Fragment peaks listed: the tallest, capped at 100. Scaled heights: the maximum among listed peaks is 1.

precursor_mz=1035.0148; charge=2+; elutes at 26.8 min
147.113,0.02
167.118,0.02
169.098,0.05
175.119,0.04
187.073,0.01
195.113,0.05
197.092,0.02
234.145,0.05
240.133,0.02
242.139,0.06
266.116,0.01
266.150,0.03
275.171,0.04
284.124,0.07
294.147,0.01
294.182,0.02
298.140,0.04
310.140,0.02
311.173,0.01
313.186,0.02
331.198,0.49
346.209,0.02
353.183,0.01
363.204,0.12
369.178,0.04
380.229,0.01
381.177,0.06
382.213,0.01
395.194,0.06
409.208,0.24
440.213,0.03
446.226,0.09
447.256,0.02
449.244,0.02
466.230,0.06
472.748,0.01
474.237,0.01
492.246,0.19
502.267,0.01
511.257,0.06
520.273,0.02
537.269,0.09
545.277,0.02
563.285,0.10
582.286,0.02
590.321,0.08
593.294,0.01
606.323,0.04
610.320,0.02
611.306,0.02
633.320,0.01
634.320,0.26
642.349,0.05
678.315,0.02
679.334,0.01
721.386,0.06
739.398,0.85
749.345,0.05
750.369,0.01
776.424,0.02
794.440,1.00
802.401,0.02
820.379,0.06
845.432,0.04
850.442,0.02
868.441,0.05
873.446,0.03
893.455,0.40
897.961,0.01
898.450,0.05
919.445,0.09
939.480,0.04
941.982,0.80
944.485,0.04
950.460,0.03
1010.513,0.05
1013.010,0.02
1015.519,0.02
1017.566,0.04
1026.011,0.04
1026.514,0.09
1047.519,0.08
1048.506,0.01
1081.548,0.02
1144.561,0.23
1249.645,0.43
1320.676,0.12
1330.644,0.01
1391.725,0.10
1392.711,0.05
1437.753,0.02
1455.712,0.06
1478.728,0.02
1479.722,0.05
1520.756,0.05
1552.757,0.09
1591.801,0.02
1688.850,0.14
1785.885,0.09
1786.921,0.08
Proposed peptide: DAPPPAEAAPAAAAEPPVDPSK
Match probability: 99%
Mods: none
Molecular formula: C91H141N23O32
Mass error: +1.8 ppm
Bond coverage: 18 of 21
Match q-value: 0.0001
Source protein: Lipoprotein (MXAN_1539, Q1DC33)
Organism: Myxococcus xanthus
Measured neutral mass: 2068.015 Da
Peak annotations: 147.11 [y1]; 167.12 [internal-PP-28]; 169.10 [internal-AP]; 187.07 [b2]; 195.11 [internal-PP]; 234.15 [y2]; 240.13 [internal-AAP]; 266.12 [b3-18]; 266.15 [internal-APP]; 284.12 [b3]; 294.18 [internal-PPV]; 298.14 [internal-PAE]; 311.17 [internal-AAPA]; 313.19 [y3-18]; 331.20 [y3]; 353.18 [a4]; 363.20 [internal-APPP]; 369.18 [internal-PAEA]; 381.18 [b4]; 395.19 [internal-PPAE]; 409.21 [internal-PPVD]; 440.21 [internal-PAEAA]; 446.23 [y4]; 466.23 [internal-PPAEA]; 492.25 [internal-PPPAE]; 537.27 [internal-PPAEAA]; 563.29 [internal-PPPAEA]; 593.29 [internal-PPVDPS]; 642.35 [y6]; 678.32 [b7]; 721.39 [y7-18]; 739.40 [y7]; 749.35 [b8]; 820.38 [b9]; 850.44 [y8-18]; 868.44 [y8]; 893.46 [y19^2+]; 939.48 [y9]; 941.98 [y20^2+]; 1010.51 [y10]; 1026.01 [parent-18^2+]; 1026.51 [parent-17^2+]; 1081.55 [y11]; 1249.65 [y13]; 1320.68 [y14]; 1330.64 [b15]; 1391.73 [y15]; 1520.76 [y16]; 1591.80 [y17]; 1688.85 [y18]; 1785.89 [y19]

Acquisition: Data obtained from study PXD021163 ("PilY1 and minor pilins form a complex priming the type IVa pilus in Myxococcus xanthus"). The sample was sourced from Myxococcus xanthus DK 1622. Sample conditions: strain: DK1622 derivative. Proteins were cut into peptides with trypsin. The instrument used was Q Exactive.